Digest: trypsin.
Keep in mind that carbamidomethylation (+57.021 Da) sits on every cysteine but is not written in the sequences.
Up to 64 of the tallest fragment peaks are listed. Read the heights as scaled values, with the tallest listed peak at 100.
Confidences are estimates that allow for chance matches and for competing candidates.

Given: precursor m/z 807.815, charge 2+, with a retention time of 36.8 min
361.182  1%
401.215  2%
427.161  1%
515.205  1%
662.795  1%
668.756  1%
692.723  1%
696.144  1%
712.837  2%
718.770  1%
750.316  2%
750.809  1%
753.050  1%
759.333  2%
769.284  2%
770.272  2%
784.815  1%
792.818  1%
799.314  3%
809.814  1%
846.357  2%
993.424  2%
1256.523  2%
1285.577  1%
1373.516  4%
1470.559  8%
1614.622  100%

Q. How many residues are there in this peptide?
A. A total of 12 residues.

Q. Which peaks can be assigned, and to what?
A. [(515.205, "y3 +RPY(ph)"), (759.333, "y5 +PF"), (846.357, "y6 +S"), (993.424, "y7 +F"), (1373.516, "y9 +HY(ph)"), (1470.559, "y10 +P"), (769.284, "b6"), (1256.523, "b10"), (799.314, "precursor-NH3++"), (1614.622, "precursor")]

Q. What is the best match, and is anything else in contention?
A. GSPHY(ph)FSPFRPY(ph)
Est. probability: 0.98

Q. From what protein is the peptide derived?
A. Serine/arginine-rich splicing factor 9 (SRSF9, Q13242), residues 210 to 221.

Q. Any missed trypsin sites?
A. Count: 0.